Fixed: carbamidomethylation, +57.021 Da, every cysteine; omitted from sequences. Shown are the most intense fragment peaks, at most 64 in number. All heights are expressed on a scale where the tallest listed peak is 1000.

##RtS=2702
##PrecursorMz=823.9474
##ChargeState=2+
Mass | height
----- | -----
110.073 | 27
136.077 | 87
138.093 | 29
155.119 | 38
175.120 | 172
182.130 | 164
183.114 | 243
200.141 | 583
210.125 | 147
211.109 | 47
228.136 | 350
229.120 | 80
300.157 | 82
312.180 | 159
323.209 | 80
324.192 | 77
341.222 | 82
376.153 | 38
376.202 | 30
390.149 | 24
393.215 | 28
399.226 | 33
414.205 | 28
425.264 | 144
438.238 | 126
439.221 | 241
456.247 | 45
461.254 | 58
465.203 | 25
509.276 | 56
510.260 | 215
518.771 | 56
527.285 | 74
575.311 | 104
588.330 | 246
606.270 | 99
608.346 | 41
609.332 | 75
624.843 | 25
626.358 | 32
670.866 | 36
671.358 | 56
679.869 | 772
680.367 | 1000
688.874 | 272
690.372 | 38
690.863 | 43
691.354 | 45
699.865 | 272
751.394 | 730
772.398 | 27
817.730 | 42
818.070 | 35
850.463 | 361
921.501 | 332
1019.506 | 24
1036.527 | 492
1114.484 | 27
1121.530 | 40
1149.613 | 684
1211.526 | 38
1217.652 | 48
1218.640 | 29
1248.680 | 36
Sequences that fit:
1. IR(+0.98)QVLDAVYYLHR (90%)
Chemical formula: C76H119N21O20
Calculated mass: 1645.8940 Da
Share of listed intensity explained: 72%
Protein match: Calcium/calmodulin-dependent protein kinase type 1D (CAMK1D, Q8IU85)
Order not shown by the fragments: I1-R2
What each peak is:
y1	175.120
y2	312.180
y3	425.264
y4	588.330
y5	751.394
y6	850.463
y7	921.501
y7(2+)	461.254
y8	1036.527
y8(2+)	518.771
y9	1149.613
y9(2+)	575.311
y10	1248.680
y10(2+)	624.843
y11(2+)	688.874
y8-NH3	1019.506
y11-H2O(2+)	679.869
y11-NH3(2+)	680.367
internal QV-CO	200.141
internal QV	228.136
internal LD	229.120
internal LDA	300.157
internal QVL	341.222
internal VLDA	399.226
internal QVLD	456.247
immonium H	110.073
immonium Y	136.077

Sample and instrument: Taxonomy: Homo sapiens. Fragmented by HCD.